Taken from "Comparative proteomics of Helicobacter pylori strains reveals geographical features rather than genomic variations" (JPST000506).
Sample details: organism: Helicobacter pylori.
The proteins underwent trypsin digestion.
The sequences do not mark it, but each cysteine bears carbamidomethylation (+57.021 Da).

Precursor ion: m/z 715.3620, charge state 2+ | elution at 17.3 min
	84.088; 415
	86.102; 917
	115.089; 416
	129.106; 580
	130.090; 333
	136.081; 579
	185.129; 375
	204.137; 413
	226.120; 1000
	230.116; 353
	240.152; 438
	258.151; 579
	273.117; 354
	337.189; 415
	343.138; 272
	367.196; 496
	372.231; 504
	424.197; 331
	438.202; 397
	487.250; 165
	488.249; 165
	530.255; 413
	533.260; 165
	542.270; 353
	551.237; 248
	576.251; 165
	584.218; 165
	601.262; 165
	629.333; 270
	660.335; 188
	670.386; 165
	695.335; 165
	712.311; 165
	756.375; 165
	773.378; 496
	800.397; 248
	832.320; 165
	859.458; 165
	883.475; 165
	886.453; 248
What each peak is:
- y2, 204.14
- y3, 367.20
- y4, 530.26
- y5, 629.33
- y7, 773.38
- y8, 886.45
- b2, 185.13
- y1-NH3, 130.09
- y7-NH3, 756.38
- b10-NH3, 883.48
Assignment: ALNSGTIGSVYYGK [99%]
Matched intensity: 24%; Neutral mass: 1428.709 Da; Order taken from the database: A1-L2, N3-T6, G8-S9, G13-K14